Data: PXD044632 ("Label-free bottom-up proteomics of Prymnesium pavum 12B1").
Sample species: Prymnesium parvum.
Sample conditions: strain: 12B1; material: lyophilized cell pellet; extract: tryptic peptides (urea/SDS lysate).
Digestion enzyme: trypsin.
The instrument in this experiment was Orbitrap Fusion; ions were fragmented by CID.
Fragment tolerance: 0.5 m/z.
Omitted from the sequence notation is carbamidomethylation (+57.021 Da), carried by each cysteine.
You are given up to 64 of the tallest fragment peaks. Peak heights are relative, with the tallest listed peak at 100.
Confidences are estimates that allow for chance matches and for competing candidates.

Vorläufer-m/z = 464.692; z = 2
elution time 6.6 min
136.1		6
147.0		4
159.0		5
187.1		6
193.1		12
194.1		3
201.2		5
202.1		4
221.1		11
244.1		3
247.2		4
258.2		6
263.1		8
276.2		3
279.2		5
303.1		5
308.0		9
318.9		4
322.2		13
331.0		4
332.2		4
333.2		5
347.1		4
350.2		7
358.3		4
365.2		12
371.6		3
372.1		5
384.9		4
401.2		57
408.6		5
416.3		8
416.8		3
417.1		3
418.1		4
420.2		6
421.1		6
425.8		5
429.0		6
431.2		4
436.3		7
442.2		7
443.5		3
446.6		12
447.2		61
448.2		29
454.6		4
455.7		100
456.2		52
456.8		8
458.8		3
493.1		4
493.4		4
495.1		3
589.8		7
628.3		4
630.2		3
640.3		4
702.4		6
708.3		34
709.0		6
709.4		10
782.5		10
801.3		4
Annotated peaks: y2 +EK (276.2); y7 (708.3); b2 +GY (221.1); b3 +S (308.0); b4 +G (365.2); b8 (782.5); y2-H2O (258.2); b4-H2O (347.1); a2 (193.1); precursor-H2O^2 (455.7); imm(Y) (136.1)
Assignment: GYSGAGCEK
Certainty: very strong
Mods: only the fixed ones; Formula: C37H57N11O15S; Calculated monoisotopic mass: 927.3756 Da; Backbone bonds with an ion: 5 of 8; Protein match: EGF-like domain-containing protein (AB1Y20_006974, A0AB34IZL3); Location: 661-669; Taxon: Prymnesium parvum; Residues the ladder does not order: G1-Y2, A5-C7